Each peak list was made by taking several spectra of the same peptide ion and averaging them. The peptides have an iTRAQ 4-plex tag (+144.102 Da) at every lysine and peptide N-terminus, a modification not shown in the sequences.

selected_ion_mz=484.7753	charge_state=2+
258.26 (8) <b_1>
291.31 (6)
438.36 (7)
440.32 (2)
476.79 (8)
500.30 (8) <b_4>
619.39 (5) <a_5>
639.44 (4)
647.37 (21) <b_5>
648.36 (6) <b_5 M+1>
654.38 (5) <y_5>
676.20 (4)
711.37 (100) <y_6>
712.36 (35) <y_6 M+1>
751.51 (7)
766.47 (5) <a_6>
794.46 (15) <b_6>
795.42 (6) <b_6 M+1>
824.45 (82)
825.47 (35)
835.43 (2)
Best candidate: LGANFFR
Estimated probability: 99%
Competing matches: -
Mods: only the fixed ones | Chemical formula: C43[13C]3H69N12[15N]O10 | Calculated monoisotopic mass: 967.5361 Da | Explained intensity: 58% | Protein: Elongation factor G, chloroplastic (CPEFG, Q9SI75) | Residues: 226-232 | Species: Arabidopsis thaliana | Order not fixed by the main ion series: A3-N4

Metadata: Organism(s): Arabidopsis thaliana. MS/MS fragmentation: CID. Low-resolution MS/MS; allow 0.5 m/z on fragment masses.